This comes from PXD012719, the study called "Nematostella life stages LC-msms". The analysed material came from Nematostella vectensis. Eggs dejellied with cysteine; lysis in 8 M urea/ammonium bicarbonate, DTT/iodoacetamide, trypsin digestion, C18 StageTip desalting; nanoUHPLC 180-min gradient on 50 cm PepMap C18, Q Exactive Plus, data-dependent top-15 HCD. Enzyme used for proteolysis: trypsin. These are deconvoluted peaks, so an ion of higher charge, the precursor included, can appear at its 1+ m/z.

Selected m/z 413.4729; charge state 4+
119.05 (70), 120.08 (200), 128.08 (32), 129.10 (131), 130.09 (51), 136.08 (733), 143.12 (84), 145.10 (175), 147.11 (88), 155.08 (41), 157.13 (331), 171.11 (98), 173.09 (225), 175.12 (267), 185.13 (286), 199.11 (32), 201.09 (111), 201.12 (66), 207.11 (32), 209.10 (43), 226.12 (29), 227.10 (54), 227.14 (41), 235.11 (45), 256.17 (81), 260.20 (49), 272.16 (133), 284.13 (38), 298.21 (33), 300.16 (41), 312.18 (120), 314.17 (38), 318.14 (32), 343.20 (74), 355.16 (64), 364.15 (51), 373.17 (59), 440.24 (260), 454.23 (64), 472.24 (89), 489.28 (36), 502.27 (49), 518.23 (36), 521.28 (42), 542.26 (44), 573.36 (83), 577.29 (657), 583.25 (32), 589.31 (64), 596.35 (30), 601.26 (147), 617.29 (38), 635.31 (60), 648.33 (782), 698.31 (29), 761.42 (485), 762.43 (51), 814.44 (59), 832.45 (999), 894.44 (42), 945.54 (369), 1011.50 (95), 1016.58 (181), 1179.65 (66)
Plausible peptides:
1) TAVAEYAIALAHQHR, near certain, 99%
Modifications: none | Elemental formula: C73H115N23O21 | Explained intensity: 79% | Backbone bonds with an ion: 13 of 14 | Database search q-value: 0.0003 | Source protein: Uncharacterized protein (NEMVEDRAFT_v1g210670, A7SDN7) | Species: Nematostella vectensis | Observed mass: 1649.862 Da | Stretches of unproven order: T1-A2
Annotated peaks: y7 at 832.45; y5 at 648.33; immonium Y at 136.08; y4 at 577.29; y6 at 761.42; y8 at 945.54; int AI-CO at 157.13; int AI at 185.13; y1 at 175.12; y3 at 440.24; b2 at 173.09; y9 at 1016.58; a2 at 145.10; b3 at 272.16; y2 at 312.18; int AE at 201.09; int AV at 171.11; b5 at 472.24; int AV-CO at 143.12; int AIA at 256.17; b4 at 343.20; y10 at 1179.65; b5-H2O at 454.23; b6 at 635.31; int AEY at 364.15; int YA at 235.11; int AH at 209.10; int VAE at 300.16; b2-H2O at 155.08; b6-H2O at 617.29; int IAL at 298.21; int YA-CO at 207.11